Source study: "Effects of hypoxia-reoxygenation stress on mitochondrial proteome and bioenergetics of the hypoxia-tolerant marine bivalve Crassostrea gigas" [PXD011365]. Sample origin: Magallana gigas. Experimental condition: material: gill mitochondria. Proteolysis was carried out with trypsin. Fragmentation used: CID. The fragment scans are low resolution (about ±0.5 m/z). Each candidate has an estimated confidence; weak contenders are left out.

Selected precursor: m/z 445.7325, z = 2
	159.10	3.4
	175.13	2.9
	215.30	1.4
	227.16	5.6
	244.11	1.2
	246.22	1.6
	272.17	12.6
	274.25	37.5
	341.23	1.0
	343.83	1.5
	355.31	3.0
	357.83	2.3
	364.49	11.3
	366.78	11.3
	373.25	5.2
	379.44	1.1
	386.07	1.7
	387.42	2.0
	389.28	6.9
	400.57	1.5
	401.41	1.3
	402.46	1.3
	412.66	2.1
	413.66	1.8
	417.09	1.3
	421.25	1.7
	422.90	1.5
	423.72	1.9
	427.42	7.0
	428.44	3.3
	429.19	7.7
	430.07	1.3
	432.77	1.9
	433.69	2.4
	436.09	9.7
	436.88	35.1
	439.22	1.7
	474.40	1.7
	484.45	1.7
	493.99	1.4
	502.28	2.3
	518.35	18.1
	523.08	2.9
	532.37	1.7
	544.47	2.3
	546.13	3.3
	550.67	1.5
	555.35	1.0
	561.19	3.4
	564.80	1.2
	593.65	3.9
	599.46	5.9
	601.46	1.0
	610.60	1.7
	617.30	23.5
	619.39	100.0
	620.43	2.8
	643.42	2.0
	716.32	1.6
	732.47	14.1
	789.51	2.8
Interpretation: TGITEDVR
Confidence: 99%
PTMs: none; Formula: C36H63N11O15; Error: -0.1 ppm; Cleavages seen: 7 of 7; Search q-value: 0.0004; Order not fixed by the main ion series: none
Matched peaks:
	159.10	3.4 (b2)
	175.13	2.9 (y1)
	215.30	1.4 (unknown)
	227.16	5.6 (unknown)
	244.11	1.2 (unknown)
	246.22	1.6 (unknown)
	272.17	12.6 (b3)
	274.25	37.5 (y2)
	341.23	1.0 (unknown)
	343.83	1.5 (unknown)
	355.31	3.0 (b4-H2O)
	357.83	2.3 (unknown)
	364.49	11.3 (unknown)
	366.78	11.3 (y6²⁺)
	373.25	5.2 (b4)
	379.44	1.1 (unknown)
	386.07	1.7 (unknown)
	387.42	2.0 (unknown)
	389.28	6.9 (y3)
	400.57	1.5 (unknown)
	401.41	1.3 (unknown)
	402.46	1.3 (unknown)
	412.66	2.1 (unknown)
	413.66	1.8 (unknown)
	417.09	1.3 (unknown)
	421.25	1.7 (unknown)
	422.90	1.5 (unknown)
	423.72	1.9 (unknown)
	427.42	7.0 (unknown)
	428.44	3.3 (unknown)
	429.19	7.7 (unknown)
	430.07	1.3 (unknown)
	432.77	1.9 (unknown)
	433.69	2.4 (unknown)
	436.09	9.7 (unknown)
	436.88	35.1 (p-H2O²⁺)
	439.22	1.7 (unknown)
	474.40	1.7 (unknown)
	484.45	1.7 (unknown)
	493.99	1.4 (unknown)
	502.28	2.3 (b5)
	518.35	18.1 (y4)
	523.08	2.9 (unknown)
	532.37	1.7 (unknown)
	544.47	2.3 (unknown)
	546.13	3.3 (unknown)
	550.67	1.5 (unknown)
	555.35	1.0 (unknown)
	561.19	3.4 (unknown)
	564.80	1.2 (unknown)
	593.65	3.9 (unknown)
	599.46	5.9 (b6-H2O)
	601.46	1.0 (unknown)
	610.60	1.7 (unknown)
	617.30	23.5 (b6)
	619.39	100.0 (y5)
	620.43	2.8 (y5 iso1)
	643.42	2.0 (unknown)
	716.32	1.6 (unknown)
	732.47	14.1 (y6)
	789.51	2.8 (y7)